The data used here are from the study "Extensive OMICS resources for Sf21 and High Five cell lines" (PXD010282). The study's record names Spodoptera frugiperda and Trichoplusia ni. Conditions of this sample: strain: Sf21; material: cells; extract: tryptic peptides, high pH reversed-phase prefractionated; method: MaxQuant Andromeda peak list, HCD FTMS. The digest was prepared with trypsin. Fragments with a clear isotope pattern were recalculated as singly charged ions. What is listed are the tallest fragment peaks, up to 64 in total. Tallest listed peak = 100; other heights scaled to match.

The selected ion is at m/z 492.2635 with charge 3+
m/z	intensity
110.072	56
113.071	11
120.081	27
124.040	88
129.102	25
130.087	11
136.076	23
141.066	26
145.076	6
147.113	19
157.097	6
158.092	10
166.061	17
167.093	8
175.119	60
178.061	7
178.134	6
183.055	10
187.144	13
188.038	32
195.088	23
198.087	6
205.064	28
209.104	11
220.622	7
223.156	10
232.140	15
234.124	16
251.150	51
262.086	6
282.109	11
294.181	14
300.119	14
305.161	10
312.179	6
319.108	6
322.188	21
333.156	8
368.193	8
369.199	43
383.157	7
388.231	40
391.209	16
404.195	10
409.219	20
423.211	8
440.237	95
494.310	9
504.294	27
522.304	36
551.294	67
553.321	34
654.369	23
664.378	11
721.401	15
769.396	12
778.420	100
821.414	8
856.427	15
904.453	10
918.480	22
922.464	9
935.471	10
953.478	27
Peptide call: LHASLPSDTLAGHR
Match confidence: 99%
Lower-ranked matches: -
PTMs: none
Elemental formula: C63H103N21O20
Calculated mass: 1473.7688 Da
Cleavages seen: 12 of 13
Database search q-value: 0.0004
Stretches of unproven order: L1-H2
Assignments: {"440.24": "y4+", "175.12": "y1+", "110.07": "imm H", "251.15": "b2+", "369.20": "y3+", "522.30": "b5+", "553.32": "y5+", "504.29": "b5-H2O+", "953.48": "y9+", "654.37": "y6+", "195.09": "internal-GH", "322.19": "b3+", "409.22": "b4+", "391.21": "b4-H2O+", "856.43": "y8+", "300.12": "internal-PSD", "769.40": "y7+", "282.11": "internal-PSD-H2O", "209.10": "internal-HA", "223.16": "a2+", "904.45": "b9-H2O+", "158.09": "y1-NH3+", "935.47": "y9-H2O+", "494.31": "a5+", "922.46": "b9+", "423.21": "y4-NH3+", "167.09": "internal-GH-CO", "821.41": "b8+", "220.62": "y4++", "312.18": "y2+"}